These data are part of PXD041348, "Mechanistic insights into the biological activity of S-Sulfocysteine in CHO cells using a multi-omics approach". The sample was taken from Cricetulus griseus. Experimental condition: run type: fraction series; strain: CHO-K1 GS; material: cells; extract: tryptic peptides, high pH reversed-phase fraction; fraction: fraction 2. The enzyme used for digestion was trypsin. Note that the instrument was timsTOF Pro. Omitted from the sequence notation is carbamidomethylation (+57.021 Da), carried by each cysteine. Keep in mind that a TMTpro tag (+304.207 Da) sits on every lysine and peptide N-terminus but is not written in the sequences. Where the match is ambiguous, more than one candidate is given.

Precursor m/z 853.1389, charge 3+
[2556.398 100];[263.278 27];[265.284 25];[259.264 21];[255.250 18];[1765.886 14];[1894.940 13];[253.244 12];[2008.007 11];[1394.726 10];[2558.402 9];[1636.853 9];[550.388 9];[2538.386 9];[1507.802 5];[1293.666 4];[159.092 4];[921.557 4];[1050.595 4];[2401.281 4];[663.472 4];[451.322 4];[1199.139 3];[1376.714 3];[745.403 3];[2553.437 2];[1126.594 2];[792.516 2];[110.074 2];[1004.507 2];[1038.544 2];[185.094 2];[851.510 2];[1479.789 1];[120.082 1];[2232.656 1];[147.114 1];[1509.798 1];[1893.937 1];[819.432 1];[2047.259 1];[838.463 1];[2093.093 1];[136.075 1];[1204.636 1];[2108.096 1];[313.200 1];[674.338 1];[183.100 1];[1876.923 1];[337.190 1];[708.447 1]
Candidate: DRDVTFSPATIEEELVK [high, 99%]
Formula: C101[13C]14H187N23[15N]4O37; Calculated monoisotopic mass: 2556.3932 Da; Precursor mass error: +0.6 ppm; Bond coverage: 9 of 16; Residues whose order the peaks leave open: D1-F6, S7-A9
Labelled peaks:
[2556.398 100] ?;[263.278 27] ?;[265.284 25] ?;[259.264 21] ?;[255.250 18] ?;[1765.886 14] b13;[1894.940 13] b14;[253.244 12] ?;[2008.007 11] b15;[1394.726 10] b10;[2558.402 9] ?;[1636.853 9] b12;[550.388 9] y2;[2538.386 9] ?;[1507.802 5] b11;[1293.666 4] b9;[159.092 4] ?;[921.557 4] y5;[1050.595 4] y6;[2401.281 4] ?;[663.472 4] y3;[451.322 4] y1;[1199.139 3] ?;[1376.714 3] b10-18;[745.403 3] b11-18(2+);[2553.437 2] ?;[1126.594 2] ?;[792.516 2] y4;[110.074 2] ?;[1004.507 2] b15(2+);[1038.544 2] b6;[185.094 2] ?;[851.510 2] ?;[1479.789 1] ?;[120.082 1] F immonium;[2232.656 1] ?;[147.114 1] ?;[1509.798 1] ?;[1893.937 1] ?;[819.432 1] ?;[2047.259 1] ?;[838.463 1] ?;[2093.093 1] ?;[136.075 1] ?;[1204.636 1] b8-18;[2108.096 1] ?;[313.200 1] ?;[674.338 1] b3-17;[183.100 1] ?;[1876.923 1] b14-18;[337.190 1] ?;[708.447 1] ?